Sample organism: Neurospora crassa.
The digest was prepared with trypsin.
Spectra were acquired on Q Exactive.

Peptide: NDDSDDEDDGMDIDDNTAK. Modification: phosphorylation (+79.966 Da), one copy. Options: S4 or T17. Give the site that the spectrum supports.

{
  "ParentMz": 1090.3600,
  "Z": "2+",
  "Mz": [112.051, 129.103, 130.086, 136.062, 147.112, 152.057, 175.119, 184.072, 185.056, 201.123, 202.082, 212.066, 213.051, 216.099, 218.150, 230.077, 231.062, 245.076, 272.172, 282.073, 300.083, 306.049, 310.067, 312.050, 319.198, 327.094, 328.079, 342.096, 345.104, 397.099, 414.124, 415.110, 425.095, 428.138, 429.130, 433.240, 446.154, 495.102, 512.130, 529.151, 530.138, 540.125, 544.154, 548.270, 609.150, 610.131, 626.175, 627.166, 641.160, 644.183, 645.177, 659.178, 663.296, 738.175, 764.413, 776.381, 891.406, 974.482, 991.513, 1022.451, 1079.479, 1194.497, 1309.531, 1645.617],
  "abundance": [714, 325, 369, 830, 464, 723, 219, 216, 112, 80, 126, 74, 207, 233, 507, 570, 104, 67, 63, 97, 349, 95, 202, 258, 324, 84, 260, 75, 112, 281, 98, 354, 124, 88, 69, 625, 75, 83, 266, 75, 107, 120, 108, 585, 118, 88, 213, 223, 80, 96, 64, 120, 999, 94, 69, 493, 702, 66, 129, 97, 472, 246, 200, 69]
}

Placement on S4 fits y(4) at 433.240, y(6) at 663.296 and y(8) at 891.406; placement on T17 does not. Modified at S4: NDDS[Phospho]DDEDDGMDIDDNTAK.

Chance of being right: 0.99
Assigned peaks: 663.296 = y(6), 891.406 = y(8), 433.240 = y(4), 548.270 = y(5), 230.077 = b(2), 218.150 = y(2), 776.381 = y(7), 1079.479 = y(10), 147.112 = y(1), 130.086 = y(1)-NH3, 129.103 = y(1)-H2O, 319.198 = y(3), 328.079 = b(3)-NH3, 1194.497 = y(11), 216.099 = NT internal, 213.051 = b(2)-NH3, 1309.531 = y(12), 202.082 = a(2), 345.104 = b(3), 231.062 = DD internal, 414.124 = b(4)-H3PO4, 1022.451 = y(9), 644.183 = b(6)-H3PO4, 327.094 = b(3)-H2O, 201.123 = y(2)-NH3, 529.151 = b(5)-H3PO4, 446.154 = DDNT internal, 212.066 = b(2)-H2O, 245.076 = DE internal